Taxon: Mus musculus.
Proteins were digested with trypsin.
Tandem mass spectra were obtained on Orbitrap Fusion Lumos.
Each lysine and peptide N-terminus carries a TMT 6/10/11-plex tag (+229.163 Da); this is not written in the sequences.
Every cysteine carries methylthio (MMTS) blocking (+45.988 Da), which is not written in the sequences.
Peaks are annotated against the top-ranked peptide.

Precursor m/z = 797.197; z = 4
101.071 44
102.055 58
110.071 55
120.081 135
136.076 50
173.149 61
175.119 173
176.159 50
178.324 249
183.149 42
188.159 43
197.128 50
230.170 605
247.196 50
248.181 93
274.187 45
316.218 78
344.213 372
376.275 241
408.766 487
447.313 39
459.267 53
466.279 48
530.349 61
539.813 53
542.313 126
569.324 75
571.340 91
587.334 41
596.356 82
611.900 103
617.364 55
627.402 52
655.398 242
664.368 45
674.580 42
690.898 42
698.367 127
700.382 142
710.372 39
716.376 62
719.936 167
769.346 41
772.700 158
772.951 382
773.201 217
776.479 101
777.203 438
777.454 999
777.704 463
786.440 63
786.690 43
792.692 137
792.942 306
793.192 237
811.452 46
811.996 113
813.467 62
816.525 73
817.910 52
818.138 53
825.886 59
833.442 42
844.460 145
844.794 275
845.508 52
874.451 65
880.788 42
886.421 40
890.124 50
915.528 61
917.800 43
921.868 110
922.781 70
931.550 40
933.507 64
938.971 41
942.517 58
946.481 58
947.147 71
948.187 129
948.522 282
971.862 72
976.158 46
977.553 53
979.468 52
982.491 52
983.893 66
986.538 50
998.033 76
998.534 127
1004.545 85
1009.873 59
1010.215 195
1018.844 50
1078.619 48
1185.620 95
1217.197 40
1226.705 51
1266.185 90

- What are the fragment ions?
  intact tag at 230.170; y5^2+ at 408.766; parent-H3PO4^4+ isotope at 772.951; b1 at 344.213; parent-NH3^4+ at 792.942; y20^3+ isotope at 948.522; y17^3+ isotope at 844.794; b4 at 655.398; parent-NH3^4+ isotope at 793.192; parent-H3PO4^4+ 2nd isotope at 773.201; y1 at 175.119; b9^2+ at 719.936; parent-H3PO4^4+ at 772.700; y17^3+ at 844.460; parent-H2O^4+ at 792.692; imm F at 120.081; y20^3+ at 948.187; b13^2+ isotope at 998.534; b3 at 542.313; b11^2+ at 811.996; b7^2+ at 611.900; b10^2+ at 776.479; b16^2+ at 1185.620; y17^2+ at 1266.185; b20^3+ at 1004.545; y8^2+ at 596.356; a1 at 316.218; b13^2+ at 998.033; y5 at 816.525; y12^2+ at 874.451; b12^2+ at 933.507; imm E at 102.055; y4 at 459.267; y7^2+ at 539.813; a4 at 627.402; y14^2+ at 982.491; y11^2+ at 817.910; imm Y at 136.076; y6^2+ at 466.279; y7 at 1078.619; y2 at 274.187; imm Q at 101.071; y13^2+ at 938.971; y6 at 931.550

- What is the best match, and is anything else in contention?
  NPTIPLKSELAY(ph)EIFDKGQVR [almost certain, 99%]